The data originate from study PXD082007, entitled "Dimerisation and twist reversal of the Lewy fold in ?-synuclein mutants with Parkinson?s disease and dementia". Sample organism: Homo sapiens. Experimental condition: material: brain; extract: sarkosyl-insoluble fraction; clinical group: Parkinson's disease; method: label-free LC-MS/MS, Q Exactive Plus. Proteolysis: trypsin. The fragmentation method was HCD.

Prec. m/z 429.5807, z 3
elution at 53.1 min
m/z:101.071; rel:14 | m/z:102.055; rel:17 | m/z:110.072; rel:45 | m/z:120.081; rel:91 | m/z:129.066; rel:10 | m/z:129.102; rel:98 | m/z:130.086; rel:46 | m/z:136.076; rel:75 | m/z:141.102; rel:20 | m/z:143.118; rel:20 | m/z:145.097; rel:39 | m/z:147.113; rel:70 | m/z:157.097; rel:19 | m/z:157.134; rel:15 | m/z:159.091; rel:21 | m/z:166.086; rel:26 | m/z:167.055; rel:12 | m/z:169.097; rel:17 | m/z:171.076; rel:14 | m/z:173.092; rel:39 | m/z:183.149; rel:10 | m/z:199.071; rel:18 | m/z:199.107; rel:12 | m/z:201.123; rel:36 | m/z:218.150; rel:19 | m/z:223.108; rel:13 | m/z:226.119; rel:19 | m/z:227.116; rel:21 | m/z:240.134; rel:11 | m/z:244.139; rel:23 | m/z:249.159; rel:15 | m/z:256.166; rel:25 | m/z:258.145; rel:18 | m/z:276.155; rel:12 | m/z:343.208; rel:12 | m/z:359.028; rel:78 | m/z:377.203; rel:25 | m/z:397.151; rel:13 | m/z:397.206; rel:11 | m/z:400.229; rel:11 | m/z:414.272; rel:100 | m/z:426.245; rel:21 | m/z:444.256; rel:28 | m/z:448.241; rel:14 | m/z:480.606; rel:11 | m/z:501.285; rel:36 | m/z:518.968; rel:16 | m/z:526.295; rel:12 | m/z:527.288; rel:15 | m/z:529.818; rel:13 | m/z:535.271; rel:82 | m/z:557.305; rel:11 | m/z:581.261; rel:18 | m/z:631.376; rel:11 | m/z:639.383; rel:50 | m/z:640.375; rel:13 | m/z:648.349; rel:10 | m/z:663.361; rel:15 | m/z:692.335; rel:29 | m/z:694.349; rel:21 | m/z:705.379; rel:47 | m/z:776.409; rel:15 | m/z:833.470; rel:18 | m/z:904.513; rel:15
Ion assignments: [(147.113, "y1+ +K"), (276.155, "y2+ +E"), (377.203, "y3+ +T"), (448.241, "y4+ +A"), (535.271, "y5+ +S"), (648.349, "y6+ +L"), (705.379, "y7+ +G"), (776.409, "y8+ +A"), (414.272, "b4+"), (256.166, "b5++ +P"), (639.383, "b7+ +AG"), (129.102, "y1-H2O+"), (130.086, "y1-NH3+"), (258.145, "y2-H2O+"), (226.119, "internal PAG"), (102.055, "imm(E)")]
Sequence: KTALPAGLSATEK, probability 99%
Calculated monoisotopic mass: 1285.7242 Da | Matched intensity: 37% | Backbone bonds with an ion: 9 of 12 | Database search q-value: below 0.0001 | Protein's organism: Homo sapiens | Precursor neutral mass: 1285.720 Da | Order not fixed by the main ion series: K1-L4